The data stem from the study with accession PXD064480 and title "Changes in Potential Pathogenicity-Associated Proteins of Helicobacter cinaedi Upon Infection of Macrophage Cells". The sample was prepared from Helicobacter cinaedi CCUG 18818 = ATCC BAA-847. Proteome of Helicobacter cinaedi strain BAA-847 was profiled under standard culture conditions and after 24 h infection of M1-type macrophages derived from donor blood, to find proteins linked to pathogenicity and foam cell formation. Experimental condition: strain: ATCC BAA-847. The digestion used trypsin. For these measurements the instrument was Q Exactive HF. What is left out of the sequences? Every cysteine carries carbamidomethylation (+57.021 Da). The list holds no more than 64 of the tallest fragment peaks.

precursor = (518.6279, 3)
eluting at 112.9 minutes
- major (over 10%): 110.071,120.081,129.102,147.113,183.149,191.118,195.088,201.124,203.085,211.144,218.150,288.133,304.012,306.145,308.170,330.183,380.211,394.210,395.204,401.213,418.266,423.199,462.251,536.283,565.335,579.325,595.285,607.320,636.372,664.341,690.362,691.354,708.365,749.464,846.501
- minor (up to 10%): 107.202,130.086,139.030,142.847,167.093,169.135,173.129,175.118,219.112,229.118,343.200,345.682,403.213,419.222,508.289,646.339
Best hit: DLGHLATPLAFSLAK
Match confidence: very high
Mods: none; Calculated mass: 1552.8613 Da; Bonds covered: 11 of 14; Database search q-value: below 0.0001; Source protein: Arginine--tRNA ligase (argS, A0ABN0B8T1); Protein positions: 30-44; Species: Helicobacter cinaedi; Neutral mass: 1552.862 Da; Residues the ladder does not order: D1-L2, G3-H4, S12-L13
Identified fragments: y1 147.113, y2 218.150, y4 418.266, y5 565.335, y6 636.372, y8 846.501, b2 229.118, b4 423.199, b5 536.283, b6 607.320, b7 708.365, b8^2+ 403.213, y1-H2O 129.102, y1-NH3 130.086, b7-H2O 690.362, b7-H2O^2+ 345.682, b8-H2O^2+ 394.210, a2 201.124, a4 395.204, a5 508.289, a6 579.325, internal GH-CO 167.093, internal PL-CO 183.149, internal AF-CO 191.118, internal GH 195.088, internal PL 211.144, internal AF 219.112, internal AFS-H2O 288.133, internal AFS 306.145, internal LGH 308.170, Imm-H 110.071, Imm-F 120.081